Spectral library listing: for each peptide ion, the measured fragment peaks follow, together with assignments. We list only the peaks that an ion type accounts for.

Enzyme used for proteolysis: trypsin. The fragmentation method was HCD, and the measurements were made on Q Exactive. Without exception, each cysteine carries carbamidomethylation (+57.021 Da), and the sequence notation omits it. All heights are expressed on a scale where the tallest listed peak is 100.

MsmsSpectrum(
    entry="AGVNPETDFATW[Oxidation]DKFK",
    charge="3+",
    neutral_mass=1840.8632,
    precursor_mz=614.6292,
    mz_array=[129.066, 129.102, 130.086, 147.113, 228.134, 294.181, 328.150, 342.177, 419.156, 422.275, 443.175, 529.768, 537.302, 721.368, 739.378, 741.850, 750.852, 840.423, 911.461, 1058.529, 1173.562, 1174.562, 1274.605, 1275.605],
    intensity_array=[11.2, 100.0, 25.6, 39.0, 43.2, 34.4, 20.5, 13.0, 11.7, 30.5, 40.5, 11.5, 23.4, 30.5, 14.7, 17.0, 40.6, 29.7, 30.0, 22.7, 14.4, 14.6, 31.8, 33.5],
    annotation=["b2", "y1-H2O", "y1-NH3", "y1", "b3", "y2", "internal PET", "b4", "internal TW[Oxidation]D", "y3", "internal PETD", "y8^2", "y4", "y5-H2O", "y5", "y12-H2O^2", "y12^2", "y6", "y7", "y8", "y9", "y9 M+1", "y10", "y10 M+1"]
)
Conf.: very likely, 90%

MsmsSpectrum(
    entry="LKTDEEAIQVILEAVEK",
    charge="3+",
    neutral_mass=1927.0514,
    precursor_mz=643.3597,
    mz_array=[143.118, 147.113, 157.134, 171.113, 173.092, 185.128, 185.165, 199.071, 199.181, 200.139, 201.087, 201.123, 213.160, 215.139, 217.082, 227.175, 228.134, 229.118, 242.150, 242.186, 243.134, 245.077, 258.145, 276.155, 282.145, 300.155, 313.187, 314.171, 326.244, 330.130, 341.218, 346.124, 356.218, 374.119, 375.224, 394.195, 413.239, 427.255, 429.197, 443.212, 445.157, 446.261, 450.739, 455.286, 458.261, 475.167, 505.798, 514.767, 557.293, 569.293, 575.304, 587.304, 637.354, 688.388, 698.335, 716.346, 759.389, 769.373, 787.383, 801.471, 872.475, 882.455, 900.466, 900.542, 1028.525, 1028.605, 1127.594, 1240.681],
    intensity_array=[7.2, 20.5, 17.3, 7.0, 4.3, 9.7, 14.6, 3.8, 21.0, 13.0, 11.6, 11.2, 11.4, 8.3, 9.6, 15.9, 10.2, 10.5, 16.8, 14.4, 22.6, 4.9, 28.1, 32.5, 4.6, 12.1, 4.4, 30.3, 4.2, 5.3, 8.5, 7.0, 8.1, 3.6, 23.4, 11.4, 16.6, 12.4, 5.8, 3.9, 5.7, 37.6, 5.9, 3.7, 5.5, 7.0, 15.3, 7.2, 7.2, 3.8, 59.3, 7.2, 3.6, 100.0, 5.5, 15.8, 5.1, 14.5, 98.5, 90.3, 5.8, 6.3, 39.1, 55.3, 32.9, 13.7, 22.9, 3.9],
    annotation=["internal AV-CO", "y1", "internal AI-CO", "internal AV", "internal EA-CO", "internal AI", "internal VI-CO", "internal TD-H2O", "internal IL-CO", "internal QV-CO", "internal EA", "internal VE-CO", "internal VI", "internal LE-CO", "internal TD", "internal IL", "internal QV", "internal VE", "internal IQ", "b2", "internal LE", "internal DE", "y2-H2O", "y2", "internal EAV-H2O", "internal EAV", "internal AIQ", "internal EAI", "internal VIL", "internal EEA", "internal IQV", "internal TDE", "internal ILE", "internal DEE", "y3", "b7^2", "internal LEAV", "internal ILEA", "internal EAVE", "internal EEAI", "internal DEEA", "y4", "b8^2", "internal VILE", "b4", "internal TDEE", "y9-H2O^2", "b9^2", "y5-H2O", "b5-H2O", "y5", "b5", "prec-H2O^3", "y6", "b6-H2O", "b6", "a7", "b7-H2O", "b7", "y7", "a8", "b8-H2O", "b8", "y8", "b9", "y9", "b10", "b11"]
)
Conf.: near certain, 99%

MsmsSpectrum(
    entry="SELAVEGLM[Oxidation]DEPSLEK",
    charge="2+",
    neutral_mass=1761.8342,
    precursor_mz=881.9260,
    mz_array=[129.102, 130.086, 143.118, 147.113, 157.134, 171.113, 185.092, 185.128, 189.087, 199.071, 201.123, 215.139, 217.082, 229.118, 243.134, 258.145, 263.070, 276.155, 280.165, 284.197, 286.139, 296.160, 298.176, 300.155, 302.171, 312.155, 314.171, 330.166, 371.228, 373.208, 383.192, 389.239, 392.112, 399.224, 401.203, 413.239, 427.219, 472.277, 476.272, 482.261, 500.272, 555.314, 573.324, 611.302, 629.313, 684.356, 702.367, 817.393, 900.431, 964.428, 1013.515, 1070.536, 1077.514, 1134.535, 1199.580, 1245.567, 1263.578, 1298.647, 1362.645, 1369.687, 1433.677],
    intensity_array=[15.4, 4.9, 9.9, 10.0, 4.5, 10.9, 2.6, 16.7, 21.9, 3.6, 4.8, 3.5, 99.1, 7.4, 6.5, 11.4, 4.1, 11.5, 2.9, 6.6, 4.1, 2.6, 3.0, 5.7, 5.2, 11.1, 5.0, 100.0, 2.6, 8.6, 15.9, 6.6, 3.8, 2.8, 62.6, 3.8, 10.2, 6.2, 4.9, 8.2, 10.3, 5.8, 78.5, 3.1, 2.5, 11.6, 19.6, 17.0, 10.6, 19.2, 5.7, 29.2, 7.9, 45.9, 26.1, 9.4, 42.1, 13.2, 19.9, 5.9, 10.1],
    annotation=["y1-H2O", "y1-NH3", "internal AV-CO", "y1", "internal LA-CO", "internal AV", "internal PS", "internal LA", "a2", "b2-H2O", "internal SL", "internal EL-CO", "b2", "internal VE", "internal EL", "y2-H2O", "internal M[Oxidation]D", "y2", "internal PSL-H2O", "internal LAV", "internal VEG", "internal ELA-H2O", "internal PSL", "internal AVE", "a3", "b3-H2O", "internal ELA", "b3", "y3-H2O", "a4", "b4-H2O", "y3", "internal M[Oxidation]DE", "internal VEGL", "b4", "internal ELAV", "internal EPSL", "a5", "y4", "b5-H2O", "b5", "y5-H2O", "y5", "b6-H2O", "b6", "y6-H2O", "y6", "y7", "y8-CH4SO", "y8", "y9-CH4SO", "y10-CH4SO", "y9", "y10", "y11-CH4SO", "y11-H2O", "y11", "y12-CH4SO", "y12", "y13-CH4SO", "y13"]
)
Conf.: near certain, 99%

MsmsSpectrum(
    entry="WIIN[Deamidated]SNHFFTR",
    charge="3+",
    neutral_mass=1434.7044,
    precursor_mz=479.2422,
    mz_array=[110.071, 120.081, 158.092, 159.091, 175.119, 199.180, 201.123, 203.066, 227.174, 229.118, 252.109, 259.140, 272.175, 276.166, 299.098, 300.170, 317.108, 354.184, 402.692, 411.205, 423.234, 445.717, 446.208, 454.167, 454.722, 486.206, 503.230, 503.722, 512.235, 559.771, 560.266, 568.777, 570.302, 707.357, 821.405, 908.435, 1006.440, 1023.462],
    intensity_array=[53.0, 21.4, 5.3, 100.0, 28.5, 30.4, 9.9, 3.6, 5.5, 6.2, 3.9, 5.8, 98.5, 14.3, 3.3, 10.2, 3.2, 23.9, 4.0, 9.8, 34.8, 4.9, 14.5, 6.6, 27.1, 3.3, 5.6, 22.1, 70.8, 6.1, 11.1, 31.2, 56.1, 17.5, 10.3, 16.3, 9.0, 52.7],
    annotation=["imm H", "imm F", "y1-NH3", "imm W", "y1", "internal II-CO", "internal IN[Deamidated]-CO", "internal N[Deamidated]S", "internal II", "internal IN[Deamidated]", "internal NH", "y2-NH3", "a2", "y2", "internal N[Deamidated]SN-H2O", "b2", "internal N[Deamidated]SN", "y5^2", "y6-NH3^2", "y6^2", "y3", "y7-H2O^2", "y7-NH3^2", "internal N[Deamidated]SNH", "y7^2", "internal SNHF", "y8-H2O^2", "y8-NH3^2", "y8^2", "y9-H2O^2", "y9-NH3^2", "y9^2", "y4", "y5", "y6", "y7", "y8-NH3", "y8"]
)
Conf.: near certain, 99%

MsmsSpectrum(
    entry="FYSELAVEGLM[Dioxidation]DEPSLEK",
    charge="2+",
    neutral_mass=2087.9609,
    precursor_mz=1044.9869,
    mz_array=[147.112, 167.081, 171.112, 185.092, 185.128, 189.087, 199.071, 201.123, 215.139, 217.082, 229.118, 233.092, 243.134, 251.102, 258.144, 276.155, 277.119, 279.064, 280.165, 283.143, 284.196, 298.176, 300.154, 311.138, 312.157, 314.170, 330.165, 334.141, 362.134, 380.142, 380.164, 389.238, 398.171, 399.224, 401.202, 408.106, 413.239, 427.218, 463.186, 476.271, 493.227, 499.220, 509.203, 527.213, 555.313, 573.323, 622.286, 683.339, 684.355, 693.323, 702.366, 711.332, 792.394, 817.392, 980.423, 1093.508, 1150.528, 1261.562, 1279.571, 1378.640, 1379.642, 1431.662, 1449.675, 1450.678, 1562.758, 1563.765, 1778.843, 1779.840],
    intensity_array=[7.7, 2.9, 4.2, 4.3, 5.2, 4.0, 5.2, 4.5, 3.9, 21.3, 4.1, 5.8, 8.7, 7.9, 9.9, 10.2, 3.0, 4.5, 5.4, 47.2, 4.6, 4.7, 3.8, 28.9, 8.9, 5.8, 31.2, 4.1, 10.7, 5.4, 12.6, 8.0, 14.8, 4.8, 15.0, 5.8, 3.4, 16.9, 3.0, 6.5, 5.9, 4.4, 13.2, 9.4, 7.6, 100.0, 5.1, 2.9, 15.5, 7.6, 18.6, 6.5, 3.1, 10.4, 14.6, 8.3, 46.3, 11.6, 46.6, 29.7, 34.5, 3.3, 29.7, 32.8, 7.3, 10.5, 3.2, 5.3],
    annotation=["y1", "internal PS-H2O", "internal AV", "internal PS", "internal LA", "internal SE-CO", "internal SE-H2O", "internal SL", "internal EL-CO", "internal SE", "internal VE", "internal YS-H2O", "internal EL", "internal YS", "y2-H2O", "y2", "internal LM[Dioxidation]", "internal M[Dioxidation]D", "internal PSL-H2O", "a2", "internal LAV", "internal PSL", "internal AVE", "b2", "internal SEL-H2O", "internal ELA", "internal SEL", "internal GLM[Dioxidation]", "internal YSE-H2O", "internal YSE", "b3-H2O", "y3", "b3", "internal VEGL", "internal SELA", "internal M[Dioxidation]DE", "internal ELAV", "internal EPSL", "internal EGLM[Dioxidation]", "y4", "internal YSEL", "a4", "b4-H2O", "b4", "y5-H2O", "y5", "b5-H2O", "a6", "y6-H2O", "b6-H2O", "y6", "b6", "b7-H2O", "y7", "y8", "y9", "y10", "y11-H2O", "y11", "y12", "y12 M+1", "y13-H2O", "y13", "y13 M+1", "y14", "y14 M+1", "y16", "y16 M+1"]
)
Conf.: very likely, 90%